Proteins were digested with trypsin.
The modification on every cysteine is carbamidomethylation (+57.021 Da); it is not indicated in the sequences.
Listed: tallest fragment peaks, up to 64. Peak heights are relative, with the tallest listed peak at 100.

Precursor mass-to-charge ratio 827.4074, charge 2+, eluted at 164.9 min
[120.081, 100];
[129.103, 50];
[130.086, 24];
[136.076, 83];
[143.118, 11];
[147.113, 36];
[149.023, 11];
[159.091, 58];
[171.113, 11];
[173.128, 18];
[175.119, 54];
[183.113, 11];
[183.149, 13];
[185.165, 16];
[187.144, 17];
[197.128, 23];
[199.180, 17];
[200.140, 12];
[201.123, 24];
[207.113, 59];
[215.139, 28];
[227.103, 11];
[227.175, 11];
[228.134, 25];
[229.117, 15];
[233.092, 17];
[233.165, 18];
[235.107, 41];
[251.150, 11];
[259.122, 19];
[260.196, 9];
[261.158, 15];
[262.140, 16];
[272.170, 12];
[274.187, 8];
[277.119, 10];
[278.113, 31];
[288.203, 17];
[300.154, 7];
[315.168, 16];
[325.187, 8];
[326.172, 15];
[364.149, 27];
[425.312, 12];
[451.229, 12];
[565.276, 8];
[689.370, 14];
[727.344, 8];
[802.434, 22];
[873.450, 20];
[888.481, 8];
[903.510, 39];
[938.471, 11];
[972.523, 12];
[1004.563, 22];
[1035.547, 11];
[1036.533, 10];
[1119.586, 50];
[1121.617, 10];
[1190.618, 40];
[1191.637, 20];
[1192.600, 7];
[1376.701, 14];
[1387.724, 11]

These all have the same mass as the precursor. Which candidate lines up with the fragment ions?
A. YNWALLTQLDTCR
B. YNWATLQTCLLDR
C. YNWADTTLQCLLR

Option C, YNWADTTLQCLLR.

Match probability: 99%
Assignments: 175.12 is y1; 288.20 is y2; 689.37 is y5; 903.51 is y7; 1004.56 is y8; 1119.59 is y9; 1190.62 is y10; 1376.70 is y11; 278.11 is b2; 136.08 is imm Y; 159.09 is imm W